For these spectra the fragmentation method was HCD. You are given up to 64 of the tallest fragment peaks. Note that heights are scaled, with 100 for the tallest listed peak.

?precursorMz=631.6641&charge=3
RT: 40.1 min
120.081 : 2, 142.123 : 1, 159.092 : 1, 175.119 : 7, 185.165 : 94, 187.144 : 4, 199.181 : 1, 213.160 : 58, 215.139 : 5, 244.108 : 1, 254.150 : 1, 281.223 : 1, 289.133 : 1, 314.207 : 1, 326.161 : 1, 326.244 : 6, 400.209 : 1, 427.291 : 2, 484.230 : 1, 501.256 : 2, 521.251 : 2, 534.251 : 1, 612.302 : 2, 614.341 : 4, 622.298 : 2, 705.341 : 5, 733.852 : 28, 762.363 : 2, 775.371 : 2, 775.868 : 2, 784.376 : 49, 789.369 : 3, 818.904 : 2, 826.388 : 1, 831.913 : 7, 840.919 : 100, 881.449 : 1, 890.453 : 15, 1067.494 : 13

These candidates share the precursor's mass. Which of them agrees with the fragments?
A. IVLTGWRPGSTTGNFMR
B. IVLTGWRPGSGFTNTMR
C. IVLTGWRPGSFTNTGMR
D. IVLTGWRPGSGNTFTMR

Candidate B. Looking at matched b and y ions, we get 13 for A, 15 for B, 13 for C and 13 for D.

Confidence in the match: 99%
Fragment assignments: {"120.081": "immonium F", "159.092": "immonium W", "175.119": "y1", "185.165": "a2", "187.144": "int. LT-CO", "213.160": "b2", "215.139": "int. LT", "244.108": "int. GW", "289.133": "y2-NH3", "314.207": "int. VLT", "326.244": "b3", "400.209": "int. GWR", "427.291": "b4", "501.256": "int. TGWR", "521.251": "y4", "534.251": "y10 2+", "612.302": "y11 2+", "622.298": "y5", "705.341": "y12 2+", "733.852": "y13 2+", "775.371": "y14-H2O 2+", "775.868": "y14-NH3 2+", "784.376": "y14 2+", "826.388": "y7", "831.913": "y15-H2O 2+", "840.919": "y15 2+", "881.449": "y16-H2O 2+", "890.453": "y16 2+", "1067.494": "y10"}